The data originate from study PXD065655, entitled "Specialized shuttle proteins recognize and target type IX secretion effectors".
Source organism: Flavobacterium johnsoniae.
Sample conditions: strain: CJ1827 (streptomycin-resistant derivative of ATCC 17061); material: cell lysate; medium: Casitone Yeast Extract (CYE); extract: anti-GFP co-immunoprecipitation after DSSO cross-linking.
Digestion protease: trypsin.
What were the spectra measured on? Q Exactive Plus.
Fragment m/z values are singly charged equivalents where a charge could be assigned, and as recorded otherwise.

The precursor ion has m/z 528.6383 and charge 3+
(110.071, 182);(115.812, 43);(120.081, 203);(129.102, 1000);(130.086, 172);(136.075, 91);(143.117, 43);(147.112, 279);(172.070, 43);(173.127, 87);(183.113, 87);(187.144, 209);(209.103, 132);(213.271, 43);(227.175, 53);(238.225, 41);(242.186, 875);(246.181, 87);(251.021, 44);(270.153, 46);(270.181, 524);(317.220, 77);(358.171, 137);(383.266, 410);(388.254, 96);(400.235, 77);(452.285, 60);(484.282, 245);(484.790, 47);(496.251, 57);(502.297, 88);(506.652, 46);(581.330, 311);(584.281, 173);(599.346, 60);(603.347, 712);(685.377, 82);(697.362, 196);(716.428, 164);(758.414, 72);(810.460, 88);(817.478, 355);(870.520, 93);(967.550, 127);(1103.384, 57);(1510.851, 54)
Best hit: [Carbamidomethyl]-VILSEPATITNAAVK, leaning, 75%
Measured neutral mass: 1582.893 Da
What each peak is: y1 at 147.11 | y2 at 246.18 | y3 at 317.22 | y4 at 388.25 | y5 at 502.30 | y6 at 603.35 | y7 at 716.43 | y8 at 817.48 | b2 at 270.18 | b3 at 383.27 | b5 at 599.35 | y1-17 at 130.09 | y8-18^2+ at 400.24 | y10-18 at 967.55 | y10-18^2+ at 484.28 | b4-18 at 452.29 | b5-18 at 581.33 | a1 at 129.10 | a2 at 242.19 | IL internal at 227.18 | TNAA internal at 358.17